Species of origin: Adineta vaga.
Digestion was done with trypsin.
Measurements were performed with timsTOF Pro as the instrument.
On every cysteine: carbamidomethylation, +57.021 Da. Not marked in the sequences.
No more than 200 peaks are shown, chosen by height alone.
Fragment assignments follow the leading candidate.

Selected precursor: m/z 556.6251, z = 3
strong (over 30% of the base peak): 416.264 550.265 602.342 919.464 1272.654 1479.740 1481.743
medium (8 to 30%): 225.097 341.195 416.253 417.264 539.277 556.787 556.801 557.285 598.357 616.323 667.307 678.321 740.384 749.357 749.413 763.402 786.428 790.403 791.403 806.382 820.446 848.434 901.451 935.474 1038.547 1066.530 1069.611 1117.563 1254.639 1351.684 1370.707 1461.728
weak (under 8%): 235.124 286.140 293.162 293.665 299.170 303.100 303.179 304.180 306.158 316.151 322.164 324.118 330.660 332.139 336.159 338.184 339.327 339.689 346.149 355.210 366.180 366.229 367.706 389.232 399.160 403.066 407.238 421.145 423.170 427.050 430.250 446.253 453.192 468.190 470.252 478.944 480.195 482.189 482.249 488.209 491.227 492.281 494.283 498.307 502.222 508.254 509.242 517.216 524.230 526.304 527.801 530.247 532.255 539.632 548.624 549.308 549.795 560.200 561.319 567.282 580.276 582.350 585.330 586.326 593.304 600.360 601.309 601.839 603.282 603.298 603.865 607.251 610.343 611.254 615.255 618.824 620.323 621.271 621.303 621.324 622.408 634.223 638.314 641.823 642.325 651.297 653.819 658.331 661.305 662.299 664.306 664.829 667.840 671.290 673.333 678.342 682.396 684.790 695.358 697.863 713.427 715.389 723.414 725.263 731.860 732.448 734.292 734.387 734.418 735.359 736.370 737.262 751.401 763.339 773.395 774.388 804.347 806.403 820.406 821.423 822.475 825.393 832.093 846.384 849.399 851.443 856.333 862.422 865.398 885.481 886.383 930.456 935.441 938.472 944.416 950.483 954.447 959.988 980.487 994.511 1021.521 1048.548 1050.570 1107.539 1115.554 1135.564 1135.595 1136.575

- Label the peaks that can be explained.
  303.179  y2
416.264  y3
602.342  y4
749.413  y5
820.446  y6
935.474  y7
1048.548  y8
1135.595  y9
1272.654  y10
299.170  b3
620.323  b6
848.434  b8
919.464  b9
1066.530  b10
293.162  y4-NH3++
1117.563  y9-H2O
1254.639  y10-H2O
1351.684  y11-H2O
1479.740  y12-H2O
740.384  y12-H2O++
603.282  b6-NH3
715.389  b7-H2O
901.451  b9-H2O
225.097  internal-HS
316.151  internal-SID
338.184  internal-HSI
550.265  internal-PHSID
621.303  internal-PHSIDA
293.665  y4-NH3++ 13C
417.264  y3 13C

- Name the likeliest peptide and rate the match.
  1. GLQPHSIDAFWLQR | 99%

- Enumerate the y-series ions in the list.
  y2, y3, y4, y5, y6, y7, y8, y9 and y10.

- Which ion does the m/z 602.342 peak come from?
  At m/z 602.342 the ion is y4, which denotes the last 4 residues (WLQR), charge 1+.

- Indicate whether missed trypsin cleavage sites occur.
  None.

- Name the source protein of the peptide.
  U5 small nuclear ribonucleoprotein 200 kDa helicase (EDS130_LOCUS23231, A0A814TKL7, Adineta ricciae), residues 258 to 271 (not unique: other genes encoding it, 1).